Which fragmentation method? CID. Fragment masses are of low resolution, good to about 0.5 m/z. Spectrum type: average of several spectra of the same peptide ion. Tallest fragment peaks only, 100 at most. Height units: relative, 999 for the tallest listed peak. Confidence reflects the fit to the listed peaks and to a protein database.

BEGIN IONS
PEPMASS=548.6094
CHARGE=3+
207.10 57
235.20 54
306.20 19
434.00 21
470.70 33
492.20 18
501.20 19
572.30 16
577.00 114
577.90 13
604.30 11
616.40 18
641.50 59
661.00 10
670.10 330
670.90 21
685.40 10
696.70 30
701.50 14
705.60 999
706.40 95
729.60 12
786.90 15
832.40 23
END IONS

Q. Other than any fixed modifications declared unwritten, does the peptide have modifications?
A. The answer is no.

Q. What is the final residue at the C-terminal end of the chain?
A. It is arginine (R).

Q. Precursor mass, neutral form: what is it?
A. Computed: 1642.806 Da. Method: (m/z − 1.00728) × 3.

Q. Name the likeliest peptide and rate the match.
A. AYAGEASQHLDAALAR
Est. probability: 99%

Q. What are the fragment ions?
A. y8++ at 434.00, y11++ at 577.00, y12++ at 641.50, y13++ at 670.10, y14++ at 705.60, y14+++ at 470.70, b2+ at 235.20, a2+ at 207.10

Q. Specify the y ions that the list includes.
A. y8, y11, y12, y13 and y14.

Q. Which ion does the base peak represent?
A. The annotation at m/z 705.60 is y14++, which stands for the last 14 residues (AGEASQHLDAALAR), charge 2+.

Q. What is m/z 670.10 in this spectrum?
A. The peak at m/z 670.10 belongs to y13++, i.e. the last 13 residues (GEASQHLDAALAR), charge 2+.

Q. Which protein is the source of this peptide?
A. Fe(2+) transporter FeoB (feoB, P33650), residues 217 to 232.